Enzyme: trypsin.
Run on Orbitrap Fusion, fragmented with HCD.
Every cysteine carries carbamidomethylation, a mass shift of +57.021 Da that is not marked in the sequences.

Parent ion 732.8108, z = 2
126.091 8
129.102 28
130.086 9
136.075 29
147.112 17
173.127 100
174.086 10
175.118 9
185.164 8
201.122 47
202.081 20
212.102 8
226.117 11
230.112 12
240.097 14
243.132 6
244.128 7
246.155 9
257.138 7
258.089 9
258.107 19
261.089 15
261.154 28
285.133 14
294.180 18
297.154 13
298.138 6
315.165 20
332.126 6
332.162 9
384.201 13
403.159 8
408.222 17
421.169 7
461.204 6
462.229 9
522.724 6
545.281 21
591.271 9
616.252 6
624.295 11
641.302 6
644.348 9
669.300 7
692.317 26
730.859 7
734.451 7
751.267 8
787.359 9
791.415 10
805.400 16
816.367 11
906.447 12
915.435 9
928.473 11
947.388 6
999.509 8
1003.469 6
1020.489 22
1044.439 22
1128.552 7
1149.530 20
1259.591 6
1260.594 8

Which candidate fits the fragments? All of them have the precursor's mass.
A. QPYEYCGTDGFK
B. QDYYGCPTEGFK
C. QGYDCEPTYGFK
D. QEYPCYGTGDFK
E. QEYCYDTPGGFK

Selected: D, QEYPCYGTGDFK. Matched b and y ions by option: 5 for A, 2 for B, 2 for C, 9 for D and 7 for E.

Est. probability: 99%
Labelled peaks:
  147.11 y1
  294.18 y2
  624.30 y6
  787.36 y7
  947.39 y8
  1044.44 y9
  522.72 y9²⁺
  258.11 b2
  421.17 b3
  129.10 y1-H2O
  130.09 y1-NH3
  240.10 b2-H2O
  403.16 b3-H2O
  230.11 a2
  136.08 immonium Y